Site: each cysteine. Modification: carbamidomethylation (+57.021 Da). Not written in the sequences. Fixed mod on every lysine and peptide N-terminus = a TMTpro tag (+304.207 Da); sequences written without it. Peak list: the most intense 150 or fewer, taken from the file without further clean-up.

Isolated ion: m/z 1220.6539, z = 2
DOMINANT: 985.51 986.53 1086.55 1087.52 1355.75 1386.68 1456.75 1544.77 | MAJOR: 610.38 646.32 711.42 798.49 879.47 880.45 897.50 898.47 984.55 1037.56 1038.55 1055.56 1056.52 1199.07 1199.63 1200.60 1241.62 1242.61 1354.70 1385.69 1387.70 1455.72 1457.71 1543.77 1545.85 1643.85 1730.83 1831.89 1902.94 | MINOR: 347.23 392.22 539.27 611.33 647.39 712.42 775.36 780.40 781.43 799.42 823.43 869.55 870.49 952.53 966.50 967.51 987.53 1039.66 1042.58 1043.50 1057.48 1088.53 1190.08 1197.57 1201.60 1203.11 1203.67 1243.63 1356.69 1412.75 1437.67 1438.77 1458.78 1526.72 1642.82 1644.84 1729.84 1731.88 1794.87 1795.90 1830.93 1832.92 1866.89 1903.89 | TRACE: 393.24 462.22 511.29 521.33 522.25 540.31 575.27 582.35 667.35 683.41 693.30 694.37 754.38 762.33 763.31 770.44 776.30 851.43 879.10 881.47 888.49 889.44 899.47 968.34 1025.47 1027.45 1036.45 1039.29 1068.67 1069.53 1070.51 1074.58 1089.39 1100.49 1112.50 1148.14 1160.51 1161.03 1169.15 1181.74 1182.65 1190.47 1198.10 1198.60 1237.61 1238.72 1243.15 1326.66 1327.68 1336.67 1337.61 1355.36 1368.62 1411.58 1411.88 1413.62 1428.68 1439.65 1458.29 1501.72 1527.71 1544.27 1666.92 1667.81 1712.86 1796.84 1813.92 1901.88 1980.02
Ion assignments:
y3+ +TAR	347.23
y4+ +D	462.22
y5+ +L	575.27
y6+ +A	646.32
y7+ +E	775.36
y8+ +L	888.49
y9+ +P	985.51
y10+ +T	1086.55
y11+ +I	1199.63
y12+ +W	1385.69
y13+ +A	1456.75
y14+ +S	1543.77
y15+ +V	1642.82
y16+ +S	1729.84
y17+ +T	1830.93
y18+ +A	1901.88
b1+ +S	392.22
b2+ +F	539.27
b3+ +A	610.38
b4+ +T	711.42
b5+ +S	798.49
b6+ +V	897.50
b7+ +S	984.55
b8+ +A	1055.56
b9+ +W	1241.62
b10+ +I	1354.70
b11+ +T	1455.72
b14+ +PLE	1794.87
y10-NH3+	1069.53
y13-H2O+	1438.77
y14-NH3+	1526.72
y16-NH3+	1712.86
b2-H2O+	521.33
b5-H2O+	780.40
b6-H2O+	879.47
b7-H2O+	966.50
b8-H2O+	1037.56
b10-H2O+	1336.67
b11-H2O+	1437.67
a2+	511.29
a3+	582.35
a5+	770.44
a6+	869.55
b1+ 13C	393.24
b2-H2O+ 13C	522.25
b2+ 13C	540.31
b3+ 13C	611.33
y6+ 13C	647.39
b4+ 13C	712.42
y7+ 13C	776.30
b5-H2O+ 13C	781.43
b5+ 13C	799.42
b6-H2O+ 13C	880.45
b6+ 13C	898.47
y9+ 13C	986.53
b8+ 13C	1056.52
y10-NH3+ 13C	1070.51
y11+ 13C	1200.60
b10-H2O+ 13C	1337.61
y13+ 13C	1457.71
y14-NH3+ 13C	1527.71
Top candidate: SFATSVSAWITPLEALDTAR
Probability correct: 0.99
Modified residues: only the fixed ones
Monoisotopic mass: 2439.2970 Da
Error: -1.5 ppm
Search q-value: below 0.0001
From protein: fumarylacetoacetase (KY5_4722c, A0A291QD69)
Location: 267-286

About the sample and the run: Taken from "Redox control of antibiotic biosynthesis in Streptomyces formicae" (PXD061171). This one is from Streptomyces formicae. Recorded for this sample: material: whole-cell biomass; medium: SFM agar; time: 5 days growth. Cleavage enzyme: trypsin. Data were collected with CID fragmentation on Orbitrap Eclipse. Fragment masses are of low resolution, good to about 0.5 m/z.